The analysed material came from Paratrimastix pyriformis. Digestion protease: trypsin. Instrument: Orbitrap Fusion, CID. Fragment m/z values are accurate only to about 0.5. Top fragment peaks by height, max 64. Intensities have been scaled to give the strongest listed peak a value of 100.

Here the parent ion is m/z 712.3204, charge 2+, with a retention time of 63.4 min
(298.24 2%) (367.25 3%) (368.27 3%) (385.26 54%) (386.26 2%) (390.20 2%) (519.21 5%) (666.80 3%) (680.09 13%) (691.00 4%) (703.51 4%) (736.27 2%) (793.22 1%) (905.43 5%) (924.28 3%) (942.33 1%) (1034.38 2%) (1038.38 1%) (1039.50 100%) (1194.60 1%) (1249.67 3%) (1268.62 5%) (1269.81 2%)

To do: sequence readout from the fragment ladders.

Precursor (2+) at m/z 712.3204: neutral mass 1422.626 Da.

y fragments, read from the C-terminus, starting with one water and one proton (19.018):
y(n) 385.26: +366.24 = an unassigned stretch
y(n) 905.43: +520.17 = a gap that could be K(+229.16) + Y
y(n) 1034.38: +128.95 = E
Delta mass, final y ion to intact peptide (MH+): 389.25 = C(+57.02) with the terminal +229.16

b series, read from the N-terminus, beginning at a proton (1.007):
b1 390.20: +389.19 = C(+57.02) with the terminal +229.16
b2 519.21: +129.01 = E
b4 736.27: +217.06 = a gap that could be C(+57.02) + G
b5 793.22: +56.95 = G
b6 924.28: +131.06 = M
b7 1039.50: +115.22 = D
b9 1249.67: +210.17 = a gap that could be L/I + P
From: last b ion; to: whole peptide (MH+ - H2O); difference: 155.95 = R

These singly charged ions give only part of the sequence: (tmt)-C(cam)E[217.06 Da]GMD[210.17 Da]R.

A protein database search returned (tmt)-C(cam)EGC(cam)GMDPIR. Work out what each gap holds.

GC(cam) weighs 217.052, for the gap of 217.06.
PI weighs 210.137, for the gap of 210.17.
Whole peptide: calculated 1422.626 Da, measured 1422.626.

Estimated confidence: 99%
Matched peaks: 367.25 is y3-H2O, 368.27 is y3-NH3, 385.26 is y3, 386.26 is y3 13C, 390.20 is b1, 519.21 is b2, 703.51 is p-H2O++, 736.27 is b4, 793.22 is b5, 905.43 is y8, 924.28 is b6, 1034.38 is y9, 1039.50 is b7, 1249.67 is b9